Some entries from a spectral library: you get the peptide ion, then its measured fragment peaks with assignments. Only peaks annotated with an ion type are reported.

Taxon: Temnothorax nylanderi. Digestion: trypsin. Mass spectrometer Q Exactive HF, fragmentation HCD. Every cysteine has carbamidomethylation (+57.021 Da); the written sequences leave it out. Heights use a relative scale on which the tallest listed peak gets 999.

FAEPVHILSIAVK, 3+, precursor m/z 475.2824
- {880.561, 454} [y8]
- {743.499, 423} [y7]
- {630.420, 604} [y6]
- {538.847, 532} [y10²⁺]
- {440.781, 934} [y8²⁺]
- {246.182, 442} [y2]
- {219.113, 585} [b2]
- {201.125, 437} [LS internal]
- {191.118, 999} [a2]
How sure: very strong, 99%

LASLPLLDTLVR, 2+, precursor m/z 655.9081
- {1126.691, 135} [y10]
- {926.566, 999} [y8]
- {829.518, 137} [y7]
- {716.428, 200} [y6]
- {603.336, 91} [y5]
- {488.323, 241} [y4]
- {272.162, 272} [b3]
- {254.149, 278} [b3-H2O]
- {211.145, 154} [LP internal]
- {185.128, 176} [b2]
- {183.149, 113} [LP-CO internal]
- {175.119, 109} [y1]
- {157.133, 131} [a2]
How sure: very strong, 99%